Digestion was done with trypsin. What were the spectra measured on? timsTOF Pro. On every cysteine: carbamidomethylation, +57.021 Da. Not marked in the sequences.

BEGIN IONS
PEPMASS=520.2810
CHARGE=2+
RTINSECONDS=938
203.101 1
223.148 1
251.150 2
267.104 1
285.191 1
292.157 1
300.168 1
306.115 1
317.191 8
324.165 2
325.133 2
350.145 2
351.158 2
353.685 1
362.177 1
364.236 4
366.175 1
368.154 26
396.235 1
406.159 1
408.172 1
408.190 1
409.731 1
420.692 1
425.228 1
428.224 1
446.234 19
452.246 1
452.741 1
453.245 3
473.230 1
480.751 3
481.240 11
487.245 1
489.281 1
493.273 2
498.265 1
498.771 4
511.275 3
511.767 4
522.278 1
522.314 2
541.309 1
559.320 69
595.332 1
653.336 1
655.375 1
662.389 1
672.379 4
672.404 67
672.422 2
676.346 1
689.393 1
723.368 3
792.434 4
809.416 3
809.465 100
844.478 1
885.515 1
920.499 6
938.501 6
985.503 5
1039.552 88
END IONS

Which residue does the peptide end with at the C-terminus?
Arginine (R).

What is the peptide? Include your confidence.
TEHLIEAAR
Confidence: almost certain, 99%
Not ruled out: none

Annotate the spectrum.
* 203.101 = a2
* 251.150 = int(HL)
* 300.168 = y3-NH3
* 317.191 = y3
* 350.145 = b3-H2O
* 364.236 = int(HLI)
* 368.154 = b3
* 396.235 = y7-H2O(2+)
* 428.224 = y4-H2O
* 446.234 = y4
* 453.245 = a4
* 481.240 = b4
* 493.273 = int(EHLI)
* 511.275 = parent-H2O(2+)
* 511.767 = parent-NH3(2+)
* 541.309 = y5-H2O
* 559.320 = y5
* 655.375 = y6-NH3
* 672.404 = y6
* 723.368 = b6
* 792.434 = y7-NH3
* 809.465 = y7
* 920.499 = y8-H2O
* 938.501 = y8
* 1039.552 = parent

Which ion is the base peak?
The m/z 809.465 peak is y7, meaning the last 7 residues (HLIEAAR), charge 1+.

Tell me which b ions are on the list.
b3, b4 and b6.

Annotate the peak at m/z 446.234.
It is y4 at m/z 446.234: the last 4 residues (EAAR), charge 1+.

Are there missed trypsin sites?
The peptide contains none.